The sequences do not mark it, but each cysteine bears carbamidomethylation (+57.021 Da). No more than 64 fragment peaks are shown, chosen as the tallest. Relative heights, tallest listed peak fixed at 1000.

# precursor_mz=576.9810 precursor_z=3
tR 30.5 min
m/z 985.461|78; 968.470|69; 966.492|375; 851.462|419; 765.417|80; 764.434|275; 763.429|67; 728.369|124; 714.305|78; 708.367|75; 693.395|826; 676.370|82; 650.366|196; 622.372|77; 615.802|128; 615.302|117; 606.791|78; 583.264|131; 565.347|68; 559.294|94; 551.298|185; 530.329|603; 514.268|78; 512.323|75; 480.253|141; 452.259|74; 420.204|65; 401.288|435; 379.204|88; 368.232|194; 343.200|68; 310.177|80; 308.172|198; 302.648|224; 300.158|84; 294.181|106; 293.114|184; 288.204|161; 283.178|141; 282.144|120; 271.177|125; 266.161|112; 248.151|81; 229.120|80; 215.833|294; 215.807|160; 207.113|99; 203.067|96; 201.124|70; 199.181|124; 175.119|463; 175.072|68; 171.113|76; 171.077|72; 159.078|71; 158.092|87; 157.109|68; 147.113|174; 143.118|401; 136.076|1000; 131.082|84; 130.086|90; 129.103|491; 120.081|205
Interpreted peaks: 131.08: SA-CO internal; 136.08: immonium Y; 143.12: a2; 157.11: y1-H2O; 158.09: y1-NH3; 159.08: SA internal; 171.11: b2; 175.07: DS-CO internal; 175.12: y1; 201.12: ID-CO internal; 203.07: DS internal; 229.12: ID internal; 266.16: HK internal; 271.18: y2-NH3; 288.20: y2; 293.11: YE internal; 308.17: b3; 343.20: KDV internal; 401.29: y3; 512.32: y4-H2O; 530.33: y4; 551.30: b5; 622.37: a6; 650.37: b6; 676.37: y5-NH3; 693.40: y5; 764.43: y6; 851.46: y7; 966.49: y8
Shortlist:
  AVHKDVIDSAYEIIR [99%]
Formula: C77H125N21O24 | Mass error: +0.3 ppm | Bonds covered: 12 of 14 | Protein: L-lactate dehydrogenase (A0A068Y9F0) | Protein positions: 228-242 | Observed mass: 1727.921 Da | Order not fixed by the main ion series: A1-V2, K4-D5

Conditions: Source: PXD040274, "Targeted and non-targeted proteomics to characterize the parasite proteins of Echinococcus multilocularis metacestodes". Derived from Echinococcus multilocularis. Conditions of this sample: material: metacestode vesicle tissue; method: nanoLC C18, Q Exactive, data-dependent label-free. The sample was digested using trypsin. The fragments were produced by HCD.